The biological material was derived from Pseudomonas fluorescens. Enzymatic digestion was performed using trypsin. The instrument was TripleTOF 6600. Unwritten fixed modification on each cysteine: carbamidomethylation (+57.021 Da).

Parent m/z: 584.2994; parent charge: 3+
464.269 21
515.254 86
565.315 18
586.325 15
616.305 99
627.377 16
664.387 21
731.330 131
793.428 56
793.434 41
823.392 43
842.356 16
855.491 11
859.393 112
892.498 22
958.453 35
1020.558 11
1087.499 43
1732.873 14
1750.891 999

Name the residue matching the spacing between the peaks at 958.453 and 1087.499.
The spacing comes out at 129.046. That corresponds to glutamate (E), residue mass 129.043.

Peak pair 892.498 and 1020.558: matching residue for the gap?
The step is 128.060; glutamine (Q) has residue mass 128.059 and matches it.

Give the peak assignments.
731.330  y6
859.393  y7
616.305  y5
515.254  y4
1087.499  y9
793.434  b7
958.453  y8
892.498  b8
664.387  b6
464.269  b4
565.315  b5
842.356  y7-NH3
1020.558  b9

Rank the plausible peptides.
RIGHTVEVQDTPENR (99%)

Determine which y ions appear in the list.
y4, y5, y6, y7, y8 and y9.